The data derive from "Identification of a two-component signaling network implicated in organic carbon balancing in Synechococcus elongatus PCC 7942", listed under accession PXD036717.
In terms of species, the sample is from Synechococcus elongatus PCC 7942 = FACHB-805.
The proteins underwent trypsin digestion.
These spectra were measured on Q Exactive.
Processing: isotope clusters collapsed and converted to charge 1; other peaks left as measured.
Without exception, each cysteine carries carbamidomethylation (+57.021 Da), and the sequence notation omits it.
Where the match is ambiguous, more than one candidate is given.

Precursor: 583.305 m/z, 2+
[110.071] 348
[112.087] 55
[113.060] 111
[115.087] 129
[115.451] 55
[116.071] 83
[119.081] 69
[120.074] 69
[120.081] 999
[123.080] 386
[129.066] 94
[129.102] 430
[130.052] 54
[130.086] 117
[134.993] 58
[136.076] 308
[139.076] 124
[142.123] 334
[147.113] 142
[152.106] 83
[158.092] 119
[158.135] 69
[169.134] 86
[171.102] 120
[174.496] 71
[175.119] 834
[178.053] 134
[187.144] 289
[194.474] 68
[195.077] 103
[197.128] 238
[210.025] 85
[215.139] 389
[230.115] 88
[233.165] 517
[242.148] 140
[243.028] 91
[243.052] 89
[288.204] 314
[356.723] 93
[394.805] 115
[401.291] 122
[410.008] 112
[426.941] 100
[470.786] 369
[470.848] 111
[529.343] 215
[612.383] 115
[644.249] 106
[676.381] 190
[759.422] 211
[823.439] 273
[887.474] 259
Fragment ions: 175.119 y1 +R, 288.204 y2 +I, 401.291 y3 +I, 529.343 y4 +Q, 676.381 y5 +M[Oxidation], 215.139 b2 +LT, 158.092 y1-17, 612.383 y5-64, 759.422 y6-64, 887.474 y7-64, 197.128 b2-18, 187.144 a2, 112.087 immonium R-17
Suggested sequence: LTQM[Oxidation]M[Oxidation]QIIR
Assignment confidence: very strong
Modified residues: oxidation on M4 and oxidation on M5
Formula: C48H88N14O15S2
Theoretical neutral mass: 1164.5995 Da
Matched intensity: 33%
Cleavages seen: 6 of 8
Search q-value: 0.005
Protein match: Uncharacterized protein (Synpcc7942_2006, Q31LN3)
Protein's organism: Synechococcus elongatus
Neutral mass: 1164.595 Da